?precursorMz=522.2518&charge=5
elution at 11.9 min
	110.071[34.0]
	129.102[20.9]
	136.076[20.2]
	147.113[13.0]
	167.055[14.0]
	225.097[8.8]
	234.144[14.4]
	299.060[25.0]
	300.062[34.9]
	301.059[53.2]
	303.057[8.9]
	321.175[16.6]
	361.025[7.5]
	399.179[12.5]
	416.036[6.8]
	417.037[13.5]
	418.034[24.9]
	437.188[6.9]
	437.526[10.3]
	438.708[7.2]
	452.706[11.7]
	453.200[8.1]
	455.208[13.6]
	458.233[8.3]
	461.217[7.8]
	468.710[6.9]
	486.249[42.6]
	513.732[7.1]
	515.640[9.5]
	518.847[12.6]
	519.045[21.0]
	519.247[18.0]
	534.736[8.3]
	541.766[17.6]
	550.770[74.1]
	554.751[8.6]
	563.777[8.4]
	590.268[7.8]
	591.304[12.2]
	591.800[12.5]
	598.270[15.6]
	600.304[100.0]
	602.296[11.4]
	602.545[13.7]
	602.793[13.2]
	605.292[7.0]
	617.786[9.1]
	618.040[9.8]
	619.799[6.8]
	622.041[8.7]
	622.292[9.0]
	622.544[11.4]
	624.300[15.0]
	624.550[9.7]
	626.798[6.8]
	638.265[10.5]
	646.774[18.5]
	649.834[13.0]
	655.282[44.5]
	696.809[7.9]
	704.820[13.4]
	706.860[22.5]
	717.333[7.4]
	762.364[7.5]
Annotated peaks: 147.113 = y1+ +K, 234.144 = y2+ +S, 321.175 = y3+ +S, 458.233 = y4+ +H, 486.249 = y8++, 550.770 = y9++ +E, 600.304 = y10++ +V, 649.834 = y11++ +V, 706.860 = y12++ +N, 452.706 = b8++, 598.270 = b10++ +YQ, 399.179 = b10+++, 655.282 = b11++ +N, 437.188 = b11+++, 704.820 = b12++ +V, 717.333 = b18+++, 129.102 = y1-H2O+, 541.766 = y9-H2O++, 591.304 = y10-H2O++, 591.800 = y10-NH3++, 762.364 = y13-NH3++, 646.774 = b11-NH3++, 518.847 = p-NH3^5, 225.097 = internal-SH, 110.071 = imm H, 136.076 = imm Y, 437.526 = b11+++ isotope, 519.045 = p-NH3^5 isotope, 519.247 = p-NH3^5 2nd isotope
First choice: N(deam)SHQNKGHYQNVVEVREEHSSK
Confidence: 45%
Other contenders: NSHQN(deam)KGHYQNVVEVREEHSSK 25%; NSHQ(deam)NKGHYQNVVEVREEHSSK 15%
Observed mass: 2606.223 Da

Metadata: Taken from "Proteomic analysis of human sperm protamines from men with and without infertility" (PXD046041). The sample under study is from Homo sapiens. Conditions of this sample: material: sperm; extract: acid-extracted protamines, gel bands of protamine 1 and 2. The proteins had been digested by trypsin. The instrument used was Orbitrap Fusion Lumos.